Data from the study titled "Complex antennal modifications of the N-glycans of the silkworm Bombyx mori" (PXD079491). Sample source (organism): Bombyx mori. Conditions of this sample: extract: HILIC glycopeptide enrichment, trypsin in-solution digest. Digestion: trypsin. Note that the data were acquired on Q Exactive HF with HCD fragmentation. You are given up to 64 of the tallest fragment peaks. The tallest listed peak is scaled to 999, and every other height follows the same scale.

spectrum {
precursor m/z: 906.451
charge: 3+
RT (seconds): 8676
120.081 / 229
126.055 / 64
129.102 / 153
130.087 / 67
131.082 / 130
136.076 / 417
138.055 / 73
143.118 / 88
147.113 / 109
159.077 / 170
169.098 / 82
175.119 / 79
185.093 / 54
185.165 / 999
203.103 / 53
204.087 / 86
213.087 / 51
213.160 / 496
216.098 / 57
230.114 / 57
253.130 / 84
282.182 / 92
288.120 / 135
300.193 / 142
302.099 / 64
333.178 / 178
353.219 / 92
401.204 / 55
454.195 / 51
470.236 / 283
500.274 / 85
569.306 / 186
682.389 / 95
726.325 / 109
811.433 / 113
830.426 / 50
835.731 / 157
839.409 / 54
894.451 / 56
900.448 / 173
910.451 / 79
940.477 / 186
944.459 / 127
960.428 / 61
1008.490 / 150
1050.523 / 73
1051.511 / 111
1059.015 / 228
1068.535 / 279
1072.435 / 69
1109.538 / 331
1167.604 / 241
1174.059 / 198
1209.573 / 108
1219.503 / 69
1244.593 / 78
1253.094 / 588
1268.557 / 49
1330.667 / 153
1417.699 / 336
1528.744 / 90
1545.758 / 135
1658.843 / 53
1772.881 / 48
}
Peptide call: LVSAETTQDNLQSYVQEEIVHGEK
Posterior probability: 99%
Modified residues: none
Elemental formula: C116H185N31O44
Cleavages seen: 21 of 23
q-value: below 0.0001
Protein: Titin-like protein (Bmtitin1, Q8T102)
Neutral mass: 2716.331 Da
Order not shown by the fragments: L1-V2, G22-E23
Peak labels: y1-H2O = 129.102 | y1-NH3 = 130.087 | internal SA-CO = 131.082 | Y immonium = 136.076 | y1 = 147.113 | internal SA = 159.077 | internal TT-H2O = 185.093 | a2 = 185.165 | internal TT = 203.103 | b2 = 213.160 | internal QS = 216.098 | internal TQ = 230.114 | b3-H2O = 282.182 | internal SAE = 288.120 | b3 = 300.193 | y3 = 333.178 | b4-H2O = 353.219 | y4 = 470.236 | b5 = 500.274 | y5 = 569.306 | y6 = 682.389 | y7 = 811.433 | b8 = 830.426 | y22³⁺ = 835.731 | precursor-H2O³⁺ = 900.448 | y8 = 940.477 | y16²⁺ = 944.459 | y17²⁺ = 1008.490 | y9-H2O = 1050.523 | y9-NH3 = 1051.511 | y18²⁺ = 1059.015 | y9 = 1068.535 | y19²⁺ = 1109.538 | y10 = 1167.604 | y20²⁺ = 1174.059 | y21²⁺ = 1209.573 | y22²⁺ = 1253.094 | y11 = 1330.667 | y12 = 1417.699 | y13-NH3 = 1528.744 | y13 = 1545.758 | y14 = 1658.843 | y15 = 1772.881